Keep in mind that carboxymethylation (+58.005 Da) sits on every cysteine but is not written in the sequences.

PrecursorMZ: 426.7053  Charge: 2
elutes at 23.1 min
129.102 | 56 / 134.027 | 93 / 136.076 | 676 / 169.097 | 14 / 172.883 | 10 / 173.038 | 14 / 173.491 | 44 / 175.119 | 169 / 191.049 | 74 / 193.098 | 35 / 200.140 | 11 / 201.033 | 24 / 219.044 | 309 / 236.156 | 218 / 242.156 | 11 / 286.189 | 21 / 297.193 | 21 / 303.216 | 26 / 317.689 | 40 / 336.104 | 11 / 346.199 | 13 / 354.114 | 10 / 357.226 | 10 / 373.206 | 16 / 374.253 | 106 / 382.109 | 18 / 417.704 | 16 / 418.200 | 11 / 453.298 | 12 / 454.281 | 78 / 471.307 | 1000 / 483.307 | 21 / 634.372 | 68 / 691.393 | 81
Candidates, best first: {"CGYPAKR": 0.99}
Modifications: only the fixed ones; Calculated monoisotopic mass: 851.3960 Da; Matched intensity: 93%; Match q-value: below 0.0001; Protein: Large ribosomal subunit protein eL37 (RPL37, P61927); Position in protein: 37-43; Taxon: Homo sapiens; Neutral mass: 851.396 Da; Residues the ladder does not order: none
Labelled peaks:
175.12  y1
303.22  y2
374.25  y3
471.31  y4
236.16  y4²⁺
634.37  y5
317.69  y5²⁺
691.39  y6
346.20  y6²⁺
219.04  b2
382.11  b3
286.19  y2-NH3
357.23  y3-NH3
453.30  y4-H2O
454.28  y4-NH3
201.03  b2-H2O
134.03  a1
191.05  a2
354.11  a3
417.70  precursor-H2O²⁺
169.10  internal PA
200.14  internal AK
297.19  internal PAK
136.08  imm(Y)

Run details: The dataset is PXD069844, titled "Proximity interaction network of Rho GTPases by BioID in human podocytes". Taxon: Homo sapiens. Sample conditions: material: immortalized podocytes, streptavidin pulldown; treatment: BioID bait Cdc42; genotype: wild type. Enzymatic digestion was performed using trypsin. Instrument = Orbitrap Fusion.